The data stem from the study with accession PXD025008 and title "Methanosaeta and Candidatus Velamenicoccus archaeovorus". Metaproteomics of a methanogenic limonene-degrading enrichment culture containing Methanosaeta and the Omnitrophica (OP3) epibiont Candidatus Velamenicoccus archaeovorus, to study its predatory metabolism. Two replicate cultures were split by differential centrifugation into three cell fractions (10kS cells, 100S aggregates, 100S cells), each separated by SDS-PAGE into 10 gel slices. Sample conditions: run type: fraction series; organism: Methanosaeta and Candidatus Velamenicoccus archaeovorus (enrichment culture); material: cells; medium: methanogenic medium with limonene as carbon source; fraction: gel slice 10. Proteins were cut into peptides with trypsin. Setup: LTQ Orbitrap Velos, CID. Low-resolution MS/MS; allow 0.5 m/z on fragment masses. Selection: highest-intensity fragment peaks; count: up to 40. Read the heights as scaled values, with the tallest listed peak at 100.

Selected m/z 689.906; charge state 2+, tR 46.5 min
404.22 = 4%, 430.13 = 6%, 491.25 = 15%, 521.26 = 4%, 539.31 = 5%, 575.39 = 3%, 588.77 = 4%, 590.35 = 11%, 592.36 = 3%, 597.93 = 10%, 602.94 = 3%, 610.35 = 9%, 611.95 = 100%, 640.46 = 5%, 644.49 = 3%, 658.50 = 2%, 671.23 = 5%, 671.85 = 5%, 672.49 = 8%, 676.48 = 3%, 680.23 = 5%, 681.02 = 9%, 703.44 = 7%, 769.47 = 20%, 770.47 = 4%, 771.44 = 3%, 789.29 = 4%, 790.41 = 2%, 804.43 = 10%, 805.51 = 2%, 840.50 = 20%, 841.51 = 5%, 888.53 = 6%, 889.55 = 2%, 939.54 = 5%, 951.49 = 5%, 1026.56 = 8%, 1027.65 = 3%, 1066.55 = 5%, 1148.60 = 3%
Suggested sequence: GVPVSVAPIVVEGR
ID confidence: fairly confident, 90%
Other possibilities: none
Molecular formula: C62H107N17O18
Explained intensity: 60%
Cleavages seen: 6 of 13
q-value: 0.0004
Precursor neutral mass: 1377.797 Da
Assignments:
404.22 = 4% "none", 430.13 = 6% "none", 491.25 = 15% "none", 521.26 = 4% "b6-H2O", 539.31 = 5% "b6", 575.39 = 3% "none", 588.77 = 4% "none", 590.35 = 11% "none", 592.36 = 3% "b7-H2O", 597.93 = 10% "none", 602.94 = 3% "none", 610.35 = 9% "b7", 611.95 = 100% "y12++", 640.46 = 5% "none", 644.49 = 3% "none", 658.50 = 2% "none", 671.23 = 5% "none", 671.85 = 5% "none", 672.49 = 8% "y6", 676.48 = 3% "none", 680.23 = 5% "none", 681.02 = 9% "parent-H2O++", 703.44 = 7% "none", 769.47 = 20% "y7", 770.47 = 4% "y7 iso1", 771.44 = 3% "none", 789.29 = 4% "none", 790.41 = 2% "none", 804.43 = 10% "none", 805.51 = 2% "none", 840.50 = 20% "y8", 841.51 = 5% "y8 iso1", 888.53 = 6% "none", 889.55 = 2% "none", 939.54 = 5% "y9", 951.49 = 5% "none", 1026.56 = 8% "y10", 1027.65 = 3% "y10 iso1", 1066.55 = 5% "none", 1148.60 = 3% "none"